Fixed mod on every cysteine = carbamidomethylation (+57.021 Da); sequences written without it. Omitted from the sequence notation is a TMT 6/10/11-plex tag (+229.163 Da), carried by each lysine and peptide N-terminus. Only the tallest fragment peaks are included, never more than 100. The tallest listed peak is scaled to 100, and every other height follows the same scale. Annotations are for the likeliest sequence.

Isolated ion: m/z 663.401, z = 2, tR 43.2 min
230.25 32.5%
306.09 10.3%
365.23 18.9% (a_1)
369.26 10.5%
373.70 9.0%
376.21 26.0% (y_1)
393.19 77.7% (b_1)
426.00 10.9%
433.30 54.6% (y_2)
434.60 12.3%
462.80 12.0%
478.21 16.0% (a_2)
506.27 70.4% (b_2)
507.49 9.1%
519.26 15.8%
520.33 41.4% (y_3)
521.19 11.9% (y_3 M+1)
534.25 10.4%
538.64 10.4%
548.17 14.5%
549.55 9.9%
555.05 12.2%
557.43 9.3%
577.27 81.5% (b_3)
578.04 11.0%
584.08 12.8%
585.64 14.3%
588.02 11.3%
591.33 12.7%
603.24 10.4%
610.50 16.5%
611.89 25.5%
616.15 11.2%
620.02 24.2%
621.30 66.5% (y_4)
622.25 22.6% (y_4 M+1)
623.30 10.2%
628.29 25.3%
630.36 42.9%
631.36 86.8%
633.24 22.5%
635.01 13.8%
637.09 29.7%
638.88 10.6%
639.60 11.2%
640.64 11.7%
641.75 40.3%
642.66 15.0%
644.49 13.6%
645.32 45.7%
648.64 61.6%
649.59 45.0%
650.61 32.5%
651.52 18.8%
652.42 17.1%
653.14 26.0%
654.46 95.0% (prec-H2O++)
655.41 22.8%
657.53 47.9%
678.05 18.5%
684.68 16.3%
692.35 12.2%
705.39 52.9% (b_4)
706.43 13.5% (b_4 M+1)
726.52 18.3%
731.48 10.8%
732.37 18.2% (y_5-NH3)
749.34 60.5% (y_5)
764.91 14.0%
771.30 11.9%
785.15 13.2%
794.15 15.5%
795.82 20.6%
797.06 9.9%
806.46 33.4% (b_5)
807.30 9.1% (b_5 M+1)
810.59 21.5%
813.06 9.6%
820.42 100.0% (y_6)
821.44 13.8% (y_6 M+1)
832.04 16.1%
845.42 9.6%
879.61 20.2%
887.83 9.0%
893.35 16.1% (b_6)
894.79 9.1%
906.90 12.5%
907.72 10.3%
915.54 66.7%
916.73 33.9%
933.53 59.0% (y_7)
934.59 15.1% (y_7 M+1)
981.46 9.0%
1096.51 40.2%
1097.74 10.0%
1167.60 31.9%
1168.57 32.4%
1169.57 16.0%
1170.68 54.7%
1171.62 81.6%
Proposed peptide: YLAQTSGK (confidence 0.99)
Bonds covered: 7 of 7; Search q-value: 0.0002; Species: Homo sapiens; Residues whose order the peaks leave open: none

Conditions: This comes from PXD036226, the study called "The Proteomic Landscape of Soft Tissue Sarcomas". The sample was sourced from Homo sapiens. Sample conditions: material: formalin-fixed paraffin-embedded tumour tissue; clinical group: soft tissue sarcoma; mixed: 10 sarcoma patient samples plus pooled reference; fraction: high-pH fraction 05. The sample was digested using trypsin. Setup: Orbitrap Fusion Lumos, CID. Expect fragment mass errors of up to 0.5 m/z.